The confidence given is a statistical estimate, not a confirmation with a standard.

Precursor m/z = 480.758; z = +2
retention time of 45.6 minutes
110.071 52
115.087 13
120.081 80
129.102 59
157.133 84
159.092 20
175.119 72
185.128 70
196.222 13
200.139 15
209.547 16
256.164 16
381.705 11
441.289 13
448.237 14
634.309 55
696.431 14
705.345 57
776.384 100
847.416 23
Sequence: LAAAWC(cam)LR (very high)
Mods: carbamidomethylation on C6 | Intensity explained: 64% | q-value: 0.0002 | Protein: HEAT repeat-containing protein 5B (HEATR5B, Q9P2D3) | Neutral mass: 959.501 Da
Assigned peaks:
y6 776.384
a2 157.133
y1 175.119
b2 185.128
y5 705.345
y4 634.309
y7 847.416
imm W 159.092
b3 256.164
y3 448.237

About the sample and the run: The sample derives from Homo sapiens. Sample conditions: run type: fraction series; material: kidney cortex biopsy, pooled; fraction: gel slice 05. For digestion, trypsin was used. Tandem mass spectra were obtained on Q Exactive HF.